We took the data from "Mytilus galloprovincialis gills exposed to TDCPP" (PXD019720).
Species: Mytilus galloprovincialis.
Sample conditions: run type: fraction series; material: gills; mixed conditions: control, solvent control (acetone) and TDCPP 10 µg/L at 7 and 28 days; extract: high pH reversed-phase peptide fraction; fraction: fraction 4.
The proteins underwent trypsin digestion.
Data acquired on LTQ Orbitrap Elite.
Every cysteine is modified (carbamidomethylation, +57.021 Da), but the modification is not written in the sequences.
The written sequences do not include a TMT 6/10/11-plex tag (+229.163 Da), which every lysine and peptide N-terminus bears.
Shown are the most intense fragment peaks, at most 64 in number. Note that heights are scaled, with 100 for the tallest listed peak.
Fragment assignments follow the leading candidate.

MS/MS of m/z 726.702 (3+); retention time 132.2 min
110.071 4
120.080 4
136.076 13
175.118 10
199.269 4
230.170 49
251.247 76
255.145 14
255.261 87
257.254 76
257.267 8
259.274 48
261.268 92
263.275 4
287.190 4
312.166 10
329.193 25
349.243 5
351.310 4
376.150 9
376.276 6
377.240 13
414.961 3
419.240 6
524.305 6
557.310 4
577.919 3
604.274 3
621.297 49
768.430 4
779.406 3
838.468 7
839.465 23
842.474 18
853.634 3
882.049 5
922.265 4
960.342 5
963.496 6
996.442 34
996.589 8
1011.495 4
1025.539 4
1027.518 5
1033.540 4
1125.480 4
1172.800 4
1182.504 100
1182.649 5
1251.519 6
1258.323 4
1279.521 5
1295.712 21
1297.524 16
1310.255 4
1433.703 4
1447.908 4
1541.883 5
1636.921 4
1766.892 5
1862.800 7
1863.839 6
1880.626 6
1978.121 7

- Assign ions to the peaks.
  imm(F) at 120.08 | imm(Y) at 136.08 | y1 at 175.12 | intact tag at 230.17 | y2-NH3 at 255.15 | y3-NH3 at 312.17 | y3 at 329.19 | a1 at 349.24 | int PYD at 376.15 | b1 at 377.24 | b2 at 524.31 | y5-NH3 at 604.27 | y5 at 621.30 | b9++ at 779.41 | y8 at 996.44 | b4 at 996.59 | y9 at 1125.48 | y10 at 1182.50 | b6 at 1182.65 | y11-H2O at 1279.52 | y11 at 1297.52

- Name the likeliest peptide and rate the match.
  FFKN(+0.98)GEPYDYEGPR - 0.99

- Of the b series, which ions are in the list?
  b1, b2, b4, b6 and b9.